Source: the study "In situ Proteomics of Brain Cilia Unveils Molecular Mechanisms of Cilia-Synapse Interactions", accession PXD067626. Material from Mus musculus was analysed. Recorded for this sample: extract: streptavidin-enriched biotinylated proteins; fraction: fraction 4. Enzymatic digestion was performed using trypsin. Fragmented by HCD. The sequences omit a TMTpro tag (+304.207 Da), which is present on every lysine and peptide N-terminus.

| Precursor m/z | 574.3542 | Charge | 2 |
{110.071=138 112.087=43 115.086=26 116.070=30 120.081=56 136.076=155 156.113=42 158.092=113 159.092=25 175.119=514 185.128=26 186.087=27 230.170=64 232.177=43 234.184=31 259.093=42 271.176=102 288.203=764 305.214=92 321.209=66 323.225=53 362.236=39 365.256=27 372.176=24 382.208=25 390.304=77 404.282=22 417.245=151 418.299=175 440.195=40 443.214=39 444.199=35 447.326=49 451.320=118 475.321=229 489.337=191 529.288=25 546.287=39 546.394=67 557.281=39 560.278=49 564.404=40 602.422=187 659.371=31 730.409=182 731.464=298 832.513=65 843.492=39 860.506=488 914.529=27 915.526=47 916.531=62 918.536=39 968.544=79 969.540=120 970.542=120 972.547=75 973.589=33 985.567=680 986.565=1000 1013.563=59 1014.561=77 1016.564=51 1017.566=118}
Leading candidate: IAIEEIR, 0.98
Error: +0.5 ppm
Intensity explained: 47%
Fragment assignments:
288.203 → y2
175.119 → y1
860.506 → b5
731.464 → b4
489.337 → b2
602.422 → b3
730.409 → y6
418.299 → b1
417.245 → y3
158.092 → y1-17
271.176 → y2-17
305.214 → whole tag
390.304 → a1
832.513 → a5
112.087 → immonium R-17
259.093 → int EE
443.214 → int AIEE
546.287 → y4
973.589 → b6
659.371 → y5
185.128 → int AI
372.176 → int IEE